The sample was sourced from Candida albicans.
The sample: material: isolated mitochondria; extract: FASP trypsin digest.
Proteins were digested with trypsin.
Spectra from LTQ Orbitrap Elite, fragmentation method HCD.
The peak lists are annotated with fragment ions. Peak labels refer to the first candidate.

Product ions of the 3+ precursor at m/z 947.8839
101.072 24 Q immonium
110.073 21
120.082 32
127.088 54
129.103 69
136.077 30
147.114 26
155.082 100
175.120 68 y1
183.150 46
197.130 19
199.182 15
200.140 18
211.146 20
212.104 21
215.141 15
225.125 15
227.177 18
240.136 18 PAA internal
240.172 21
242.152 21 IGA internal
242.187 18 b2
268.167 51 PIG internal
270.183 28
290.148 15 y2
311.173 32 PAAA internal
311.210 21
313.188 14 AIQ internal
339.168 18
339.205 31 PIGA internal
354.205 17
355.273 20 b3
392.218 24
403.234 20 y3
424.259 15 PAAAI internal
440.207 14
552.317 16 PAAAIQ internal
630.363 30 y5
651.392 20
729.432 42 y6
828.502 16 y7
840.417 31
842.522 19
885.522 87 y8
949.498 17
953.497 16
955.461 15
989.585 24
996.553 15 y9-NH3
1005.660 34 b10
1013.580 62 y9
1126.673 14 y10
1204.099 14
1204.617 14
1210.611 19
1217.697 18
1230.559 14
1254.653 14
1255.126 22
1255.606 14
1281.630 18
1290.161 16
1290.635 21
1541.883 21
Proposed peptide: LKIPAAAIQVPIGAEENLQGVVNIIDR
Certainty: strong
Not ruled out: n/a
Modified residues: none; Elemental formula: C127H217N35O38; Error: +6.2 ppm; Explained intensity: 40%; Bond coverage: 12 of 26; Observed mass: 2840.630 Da; Residues the ladder does not order: L1-K2, P4-V10, P11-N17, N23-I24